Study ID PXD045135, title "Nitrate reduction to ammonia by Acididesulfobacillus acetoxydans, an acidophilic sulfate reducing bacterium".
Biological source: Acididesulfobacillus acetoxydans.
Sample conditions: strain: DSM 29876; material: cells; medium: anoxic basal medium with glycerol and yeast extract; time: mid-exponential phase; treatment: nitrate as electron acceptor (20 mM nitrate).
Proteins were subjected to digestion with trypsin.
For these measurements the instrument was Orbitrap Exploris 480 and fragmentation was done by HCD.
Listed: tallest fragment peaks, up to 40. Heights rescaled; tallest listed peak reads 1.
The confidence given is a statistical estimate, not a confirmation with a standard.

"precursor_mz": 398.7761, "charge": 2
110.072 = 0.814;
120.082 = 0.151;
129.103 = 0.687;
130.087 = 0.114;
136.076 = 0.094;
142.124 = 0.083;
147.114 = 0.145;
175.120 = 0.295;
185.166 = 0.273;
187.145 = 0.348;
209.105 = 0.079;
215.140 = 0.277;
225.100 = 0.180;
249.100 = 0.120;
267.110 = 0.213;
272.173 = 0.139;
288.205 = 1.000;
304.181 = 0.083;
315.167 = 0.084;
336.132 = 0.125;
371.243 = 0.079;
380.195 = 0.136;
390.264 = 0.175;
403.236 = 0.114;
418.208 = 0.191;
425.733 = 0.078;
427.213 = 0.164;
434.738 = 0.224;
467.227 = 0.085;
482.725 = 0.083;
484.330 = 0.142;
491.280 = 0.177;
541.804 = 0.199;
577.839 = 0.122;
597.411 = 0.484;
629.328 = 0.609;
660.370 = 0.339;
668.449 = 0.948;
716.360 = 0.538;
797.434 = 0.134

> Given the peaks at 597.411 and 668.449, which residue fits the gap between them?
The distance between the peaks is 71.038, which fits the residue mass of alanine (A), 71.037.

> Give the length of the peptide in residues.
It contains 7 residues.

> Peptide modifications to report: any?
No, none to report.

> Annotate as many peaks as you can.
{"y6": 668.449, "y5": 597.411, "y2": 215.140, "prec-NH3++": 390.264, "y4": 484.330, "y3": 371.243}

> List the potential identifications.
KALLRPV
Reliability: high

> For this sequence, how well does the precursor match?
Expected m/z 398.7738; deviation +5.8 ppm.